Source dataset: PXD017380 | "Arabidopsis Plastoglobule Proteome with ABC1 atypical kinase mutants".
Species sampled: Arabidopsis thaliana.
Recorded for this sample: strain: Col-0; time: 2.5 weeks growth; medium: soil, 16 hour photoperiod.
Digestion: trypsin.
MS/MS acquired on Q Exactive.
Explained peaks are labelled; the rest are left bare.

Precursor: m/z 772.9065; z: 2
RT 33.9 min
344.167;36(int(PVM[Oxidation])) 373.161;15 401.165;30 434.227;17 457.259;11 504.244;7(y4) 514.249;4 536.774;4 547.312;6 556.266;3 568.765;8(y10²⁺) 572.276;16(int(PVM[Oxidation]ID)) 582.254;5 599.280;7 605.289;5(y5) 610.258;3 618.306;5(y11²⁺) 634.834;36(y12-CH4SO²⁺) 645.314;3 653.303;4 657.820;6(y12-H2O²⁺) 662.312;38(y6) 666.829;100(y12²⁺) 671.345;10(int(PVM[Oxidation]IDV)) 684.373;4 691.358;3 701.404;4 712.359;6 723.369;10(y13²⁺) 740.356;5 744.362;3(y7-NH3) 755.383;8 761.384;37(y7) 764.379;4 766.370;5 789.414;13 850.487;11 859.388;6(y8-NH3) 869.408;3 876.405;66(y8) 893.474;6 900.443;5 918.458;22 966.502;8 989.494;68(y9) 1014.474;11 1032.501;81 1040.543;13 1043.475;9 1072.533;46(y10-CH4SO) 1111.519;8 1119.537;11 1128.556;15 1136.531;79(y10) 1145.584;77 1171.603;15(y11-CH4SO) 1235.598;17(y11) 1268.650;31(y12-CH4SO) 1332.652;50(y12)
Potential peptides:
  VLPVM[Oxidation]IDVGTNNEK	99%
Modifications: oxidation on M5
Elemental formula: C66H113N17O23S
Error: +4.4 ppm
Share of listed intensity explained: 61%
Bond coverage: 10 of 13
Observed mass: 1543.798 Da
Residues the ladder does not order: N11-K14